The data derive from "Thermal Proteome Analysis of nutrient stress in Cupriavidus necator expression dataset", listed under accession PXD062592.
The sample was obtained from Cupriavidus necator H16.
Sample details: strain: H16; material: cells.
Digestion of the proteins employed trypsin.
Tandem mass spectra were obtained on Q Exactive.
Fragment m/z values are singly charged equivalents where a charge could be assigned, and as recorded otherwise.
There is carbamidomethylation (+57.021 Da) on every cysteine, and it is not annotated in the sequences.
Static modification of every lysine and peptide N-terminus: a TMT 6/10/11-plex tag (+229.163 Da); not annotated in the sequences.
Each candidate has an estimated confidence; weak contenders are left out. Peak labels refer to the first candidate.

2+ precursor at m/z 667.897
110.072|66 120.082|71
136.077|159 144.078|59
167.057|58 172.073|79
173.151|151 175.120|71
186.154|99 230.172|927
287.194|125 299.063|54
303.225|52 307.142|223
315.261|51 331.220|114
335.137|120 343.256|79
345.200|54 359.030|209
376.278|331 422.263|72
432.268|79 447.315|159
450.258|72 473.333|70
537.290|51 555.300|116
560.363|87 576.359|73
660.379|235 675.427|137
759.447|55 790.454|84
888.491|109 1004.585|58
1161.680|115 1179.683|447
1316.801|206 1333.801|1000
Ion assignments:
m/z 376.278: y1 +K
m/z 447.315: y2 +A
m/z 576.359: y3 +E
m/z 675.427: y4 +V
m/z 790.454: y5 +D
m/z 1004.585: y7 +TI
m/z 331.220: b1 +T
m/z 432.268: b2 +T
m/z 660.379: b4 +ID
m/z 759.447: b5 +V
m/z 888.491: b6 +E
m/z 303.225: a1
m/z 230.172: tag ion
Candidates, best first: {"TTIDVEAK": 0.99}
Formula: C53[13C]8H105N11[15N]2O19
Calculated monoisotopic mass: 1333.7859 Da
Bonds covered: 7 of 7
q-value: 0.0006
From protein: Sec-independent protein translocase protein TatA (tatA, Q0K698)
Protein's organism: Cupriavidus necator
Precursor neutral mass: 1333.779 Da
Peptide ends: one end was not made by the enzyme